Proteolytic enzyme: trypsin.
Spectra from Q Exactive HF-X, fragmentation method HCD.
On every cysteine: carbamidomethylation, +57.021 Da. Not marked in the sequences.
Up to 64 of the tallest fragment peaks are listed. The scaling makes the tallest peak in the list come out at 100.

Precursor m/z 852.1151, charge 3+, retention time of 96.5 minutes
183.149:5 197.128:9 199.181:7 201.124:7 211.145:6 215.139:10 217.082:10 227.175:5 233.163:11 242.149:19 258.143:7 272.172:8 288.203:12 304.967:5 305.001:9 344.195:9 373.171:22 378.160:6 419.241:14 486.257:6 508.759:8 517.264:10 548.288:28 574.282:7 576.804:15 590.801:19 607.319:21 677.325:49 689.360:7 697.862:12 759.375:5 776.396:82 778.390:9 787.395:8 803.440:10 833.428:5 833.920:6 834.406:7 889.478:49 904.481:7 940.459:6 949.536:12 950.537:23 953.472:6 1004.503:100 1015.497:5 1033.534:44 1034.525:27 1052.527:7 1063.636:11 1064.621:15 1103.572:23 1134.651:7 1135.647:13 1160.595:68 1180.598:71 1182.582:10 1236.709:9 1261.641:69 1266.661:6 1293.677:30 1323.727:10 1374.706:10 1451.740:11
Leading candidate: LQVEHPVTEFITGVDLVEEMIR (0.99)
Calculated monoisotopic mass: 2553.3149 Da; Error: +3.4 ppm; Bonds covered: 16 of 21; Precursor neutral mass: 2553.323 Da; Stretches of unproven order: L1-Q2, V3-H5, P6-V7, I21-R22
Fragment annotation:
197.13: int(PV)
201.12: int(VT)
215.14: int(IT)
242.15: b2
258.14: int(TGV)
288.20: y2
373.17: int(TGVD)
419.24: y3
508.76: b9-NH3(2+)
517.26: b9(2+)
548.29: y4
574.28: int(PVTEF)
590.80: b10(2+)
607.32: b5
677.33: y5
689.36: b12-NH3(2+)
697.86: b12(2+)
759.38: y6-NH3
776.40: y6
803.44: b7
833.43: b15(2+)
889.48: y7
904.48: b8
1004.50: y8
1033.53: b9
1034.53: y18-NH3(2+)
1103.57: y9
1160.60: y10
1180.60: b10
1261.64: y11
1293.68: b11
1451.74: b13